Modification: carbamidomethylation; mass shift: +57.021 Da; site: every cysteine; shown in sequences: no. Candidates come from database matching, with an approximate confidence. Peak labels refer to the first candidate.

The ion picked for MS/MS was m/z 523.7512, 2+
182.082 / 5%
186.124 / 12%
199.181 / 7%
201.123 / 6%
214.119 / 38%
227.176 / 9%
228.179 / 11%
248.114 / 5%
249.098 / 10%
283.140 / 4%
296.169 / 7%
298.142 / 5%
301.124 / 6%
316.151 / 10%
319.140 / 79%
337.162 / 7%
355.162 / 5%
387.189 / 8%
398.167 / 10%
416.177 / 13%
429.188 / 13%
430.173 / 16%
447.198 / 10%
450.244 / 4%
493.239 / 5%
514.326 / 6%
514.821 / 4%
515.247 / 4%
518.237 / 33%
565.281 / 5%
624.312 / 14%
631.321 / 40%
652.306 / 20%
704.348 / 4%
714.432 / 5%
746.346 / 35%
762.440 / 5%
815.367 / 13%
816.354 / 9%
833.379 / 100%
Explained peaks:
y1 +Y	182.08
y2 +H	319.14
y3 +Q	447.20
y4 +A	518.24
y5 +L	631.32
y6 +D	746.35
y7 +S	833.38
b2 +(carb)-GI	214.12
b4 +SD	416.18
y3-H2O	429.19
y3-NH3	430.17
y7-H2O	815.37
y7-NH3	816.35
b3-H2O	283.14
b4-H2O	398.17
a2	186.12
int IS	201.12
int ISD-H2O	298.14
int ISD	316.15
int AQH	337.16
int SDLA	387.19
int LAQH	450.24
Leading candidate: (carb)-GISDLAQHY (0.99)
Modifications: carbamylation on the N-terminus | Calculated monoisotopic mass: 1045.4829 Da | Explained intensity: 78% | Backbone bonds with an ion: 7 of 8 | Order not fixed by the main ion series: G1-I2

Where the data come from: Organism: Homo sapiens. Conditions of this sample: run type: fraction series; material: cell lysate tryptic digest; method: 2D SCX-RP UHPLC-MS/MS, long gradients; fraction: SCX flow-through. Fragmentation mode: HCD.